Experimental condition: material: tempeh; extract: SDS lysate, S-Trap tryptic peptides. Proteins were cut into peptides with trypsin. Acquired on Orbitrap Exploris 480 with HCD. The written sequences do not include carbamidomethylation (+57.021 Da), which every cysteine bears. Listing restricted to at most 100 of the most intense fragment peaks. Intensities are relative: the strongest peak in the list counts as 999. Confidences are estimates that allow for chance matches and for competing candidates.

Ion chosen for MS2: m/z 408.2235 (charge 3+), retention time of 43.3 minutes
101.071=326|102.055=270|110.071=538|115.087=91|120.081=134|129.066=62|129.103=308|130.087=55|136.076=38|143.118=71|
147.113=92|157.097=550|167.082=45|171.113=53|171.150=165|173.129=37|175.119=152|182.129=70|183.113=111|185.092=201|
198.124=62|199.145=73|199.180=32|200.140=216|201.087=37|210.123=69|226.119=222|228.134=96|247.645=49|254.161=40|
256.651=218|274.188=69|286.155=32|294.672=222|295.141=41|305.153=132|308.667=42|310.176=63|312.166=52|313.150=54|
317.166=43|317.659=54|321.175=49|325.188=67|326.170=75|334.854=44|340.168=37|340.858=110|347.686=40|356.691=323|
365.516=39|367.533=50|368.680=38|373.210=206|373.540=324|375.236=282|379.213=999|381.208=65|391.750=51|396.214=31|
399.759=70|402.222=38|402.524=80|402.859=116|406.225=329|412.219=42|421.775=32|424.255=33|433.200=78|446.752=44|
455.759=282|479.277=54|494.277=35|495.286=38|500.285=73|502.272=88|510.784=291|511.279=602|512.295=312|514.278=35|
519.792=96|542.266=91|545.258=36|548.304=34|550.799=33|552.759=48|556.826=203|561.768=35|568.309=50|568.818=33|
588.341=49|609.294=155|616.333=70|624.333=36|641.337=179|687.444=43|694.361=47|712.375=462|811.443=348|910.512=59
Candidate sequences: {"SPQVVAEHTVR": "confident"}
Elemental formula: C52H87N17O17
Theoretical neutral mass: 1221.6466 Da
Bonds covered: 10 of 10
Specificity: one end was not made by the enzyme
Order taken from the database: none
Peak identities: {"175.119": "y1 +R", "274.188": "y2 +V", "375.236": "y3 +T", "512.295": "y4 +H", "256.651": "y4²⁺", "641.337": "y5 +E", "321.175": "y5²⁺", "712.375": "y6 +A", "356.691": "y6²⁺", "811.443": "y7 +V", "406.225": "y7²⁺", "910.512": "y8 +V", "455.759": "y8²⁺", "519.792": "y9²⁺ +Q", "379.213": "y10³⁺ +P", "185.092": "b2 +SP", "313.150": "b3 +Q", "412.219": "b4 +V", "247.645": "y4-H2O²⁺", "312.166": "y5-H2O²⁺", "694.361": "y6-H2O", "347.686": "y6-H2O²⁺", "446.752": "y8-H2O²⁺", "510.784": "y9-H2O²⁺", "167.082": "b2-H2O", "295.141": "b3-H2O", "157.097": "a2", "402.222": "p-H2O³⁺", "143.118": "int(VA-CO)", "171.113": "int(VA)", "171.150": "int(VV-CO)", "198.124": "int(PQ-CO)", "199.145": "int(VV)", "200.140": "int(QV-CO)", "201.087": "int(AE)", "226.119": "int(PQ)", "228.134": "int(QV)", "325.188": "int(PQV)", "424.255": "int(PQVV)", "624.333": "int(PQVVAE)", "101.071": "Imm-Q", "102.055": "Imm-E", "110.071": "Imm-H"}